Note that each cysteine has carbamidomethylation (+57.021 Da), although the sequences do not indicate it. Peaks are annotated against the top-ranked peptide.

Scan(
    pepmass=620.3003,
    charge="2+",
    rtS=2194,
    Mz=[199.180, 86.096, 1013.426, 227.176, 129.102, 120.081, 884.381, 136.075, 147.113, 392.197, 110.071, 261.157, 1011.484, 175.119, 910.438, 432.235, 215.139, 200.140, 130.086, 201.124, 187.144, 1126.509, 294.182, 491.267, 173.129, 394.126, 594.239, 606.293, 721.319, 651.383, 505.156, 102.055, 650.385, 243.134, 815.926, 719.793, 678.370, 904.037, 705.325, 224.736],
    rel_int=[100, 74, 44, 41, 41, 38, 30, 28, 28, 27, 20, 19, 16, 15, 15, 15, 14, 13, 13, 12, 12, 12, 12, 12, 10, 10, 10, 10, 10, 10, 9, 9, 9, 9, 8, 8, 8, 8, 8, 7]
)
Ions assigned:
m/z 147.113: y1
m/z 261.157: y2
m/z 392.197: y3
m/z 491.267: y4
m/z 606.293: y5
m/z 721.319: y6
m/z 884.381: y7
m/z 1013.426: y8
m/z 1126.509: y9
m/z 227.176: b2
m/z 129.102: y1-18
m/z 130.086: y1-17
m/z 199.180: a2
m/z 215.139: int(LE-28)
m/z 243.134: int(LE)
m/z 394.126: int(YDD)
m/z 86.096: Imm-L/I
m/z 102.055: Imm-E
m/z 136.075: Imm-Y
Candidate: LLEYDDVMNK
Confidence in the match: almost certain
Lower-ranked matches: none found
Modifications: none; Monoisotopic mass: 1238.5853 Da; Matched intensity: 67%; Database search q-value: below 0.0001; Source protein: Protein translocase subunit SecA (secA, A0A0T7APW0); Location: 816-825; Organism: Prevotella intermedia; Neutral mass: 1238.586 Da

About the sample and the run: The sample under study is from Prevotella intermedia ATCC 25611 = DSM 20706. Sample details: strain: ATCC 25611; medium: brain-heart infusion and tryptic soy broth with hemin, vitamin K and cysteine; time: 24 h growth. Enzymatic digestion was performed using trypsin. Instrument for these spectra: Orbitrap Fusion Lumos.